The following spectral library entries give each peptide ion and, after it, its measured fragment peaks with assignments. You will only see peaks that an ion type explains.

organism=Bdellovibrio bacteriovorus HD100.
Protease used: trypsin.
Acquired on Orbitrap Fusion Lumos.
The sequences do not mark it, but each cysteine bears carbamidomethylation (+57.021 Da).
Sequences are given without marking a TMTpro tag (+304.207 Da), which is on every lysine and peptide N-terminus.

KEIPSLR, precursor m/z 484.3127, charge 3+
271.177 | 12 y2-NH3+ / 288.202 | 8 y2+ / 305.215 | 36 whole tag / 358.208 | 9 y3-NH3+ / 375.235 | 11 y3+
433.783 | 97 b2++ / 455.261 | 37 y4-NH3+ / 472.287 | 69 y4+ / 490.326 | 100 b3++ / 582.367 | 80 b5++
585.370 | 92 y5+ / 714.414 | 30 y6+
Match confidence: very high

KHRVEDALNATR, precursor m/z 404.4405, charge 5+
175.119 | 6 y1+ / 276.166 | 7 y2+ / 305.214 | 65 whole tag / 347.203 | 9 y3+ / 369.264 | 2 b1++
444.219 | 14 y4-NH3+ / 458.609 | 100 b6+++ / 461.246 | 19 y4+ / 482.290 | 16 b7+++ / 507.329 | 2 b3-NH3++
519.985 | 2 b8+++ / 557.305 | 2 y5-NH3+ / 687.412 | 6 b6++ / 722.926 | 4 b7++
Match confidence: very high